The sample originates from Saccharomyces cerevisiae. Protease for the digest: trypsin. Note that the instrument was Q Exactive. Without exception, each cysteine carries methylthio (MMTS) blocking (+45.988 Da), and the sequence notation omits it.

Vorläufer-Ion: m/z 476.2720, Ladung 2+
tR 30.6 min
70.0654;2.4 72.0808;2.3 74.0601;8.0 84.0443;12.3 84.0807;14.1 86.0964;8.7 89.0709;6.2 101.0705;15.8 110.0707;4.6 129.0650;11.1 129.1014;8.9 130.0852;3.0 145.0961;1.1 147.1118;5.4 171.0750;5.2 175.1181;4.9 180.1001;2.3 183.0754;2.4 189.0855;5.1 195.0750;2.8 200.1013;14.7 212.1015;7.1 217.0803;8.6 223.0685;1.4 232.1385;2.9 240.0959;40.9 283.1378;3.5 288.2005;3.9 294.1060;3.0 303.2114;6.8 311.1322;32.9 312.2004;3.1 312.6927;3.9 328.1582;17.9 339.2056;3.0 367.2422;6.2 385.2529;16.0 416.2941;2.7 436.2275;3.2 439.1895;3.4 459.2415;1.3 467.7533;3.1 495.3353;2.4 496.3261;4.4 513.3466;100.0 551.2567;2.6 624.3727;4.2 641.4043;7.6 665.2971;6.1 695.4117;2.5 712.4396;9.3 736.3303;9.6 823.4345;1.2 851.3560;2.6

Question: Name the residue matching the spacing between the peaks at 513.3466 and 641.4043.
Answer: The residue matching the gap of 128.0577 is glutamine (Q), residue mass 128.0586.

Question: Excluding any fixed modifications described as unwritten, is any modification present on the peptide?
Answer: Yes, namely cyclisation to pyroglutamate on the N-terminus.

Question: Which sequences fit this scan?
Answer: (-17.03)-QQAQPLRK (confidence 0.99)

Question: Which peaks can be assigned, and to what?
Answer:
147.11	y1 +K
303.21	y2 +R
416.29	y3 +L
513.35	y4 +P
641.40	y5 +Q
712.44	y6 +A
240.10	b2 +(-17.03)-QQ
311.13	b3 +A
439.19	b4 +Q
129.10	y1-H2O
130.09	y1-NH3
495.34	y4-H2O
624.37	y5-NH3
312.69	y5-NH3^2
695.41	y6-NH3
223.07	b2-NH3
294.11	b3-NH3
84.04	a1
212.10	a2
283.14	a3
467.75	precursor-NH3^2
200.10	internal QA
328.16	internal QAQ
367.24	internal PLR
70.07	immonium P
84.08	immonium K-NH3
86.10	immonium L/I
101.07	immonium Q
Probable second peptide in the scan: TDANDNFR, charge 2, m/z 476.71; its peaks: y1 175.12, b2 217.08, y3 436.23, y4 551.26, y5 665.30, y6 736.33, y7 851.36